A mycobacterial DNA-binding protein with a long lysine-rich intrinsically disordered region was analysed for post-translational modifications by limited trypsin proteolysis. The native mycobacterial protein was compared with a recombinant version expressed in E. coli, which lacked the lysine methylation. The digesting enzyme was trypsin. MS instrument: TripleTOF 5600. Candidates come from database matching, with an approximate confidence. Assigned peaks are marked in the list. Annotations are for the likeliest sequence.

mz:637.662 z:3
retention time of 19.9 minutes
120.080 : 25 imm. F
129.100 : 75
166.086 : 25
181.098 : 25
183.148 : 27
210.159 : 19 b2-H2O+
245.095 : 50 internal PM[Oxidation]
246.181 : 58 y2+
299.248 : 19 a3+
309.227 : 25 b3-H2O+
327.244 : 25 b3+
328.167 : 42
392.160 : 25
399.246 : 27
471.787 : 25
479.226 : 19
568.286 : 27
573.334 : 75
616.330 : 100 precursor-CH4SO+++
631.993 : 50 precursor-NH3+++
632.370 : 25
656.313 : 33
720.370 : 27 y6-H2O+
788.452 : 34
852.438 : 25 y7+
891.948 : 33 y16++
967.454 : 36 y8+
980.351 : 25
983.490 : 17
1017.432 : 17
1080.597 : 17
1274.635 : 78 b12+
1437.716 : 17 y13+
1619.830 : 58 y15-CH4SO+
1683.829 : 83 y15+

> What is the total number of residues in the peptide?
Length: 17 residues.

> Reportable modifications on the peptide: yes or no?
Yes (oxidation on M4 and oxidation on M14).

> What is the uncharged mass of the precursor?
1909.964 Da; that is (m/z − 1.00728) times 3.

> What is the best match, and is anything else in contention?
KVVM[Oxidation]TGPSKDNTPM[Oxidation]FVK
Estimated confidence: 0.99
Could also be: -

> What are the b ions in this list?
b3 and b12.

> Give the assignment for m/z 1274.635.
The m/z 1274.635 peak is b12+, meaning the first 12 residues (KVVMTGPSKDNT), charge 1+.

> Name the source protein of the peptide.
Glyceraldehyde-3-phosphate dehydrogenase A (gapA, P0A9B4, Escherichia coli), residues 116 to 132.

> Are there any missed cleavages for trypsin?
2 altogether: after K1 and K9.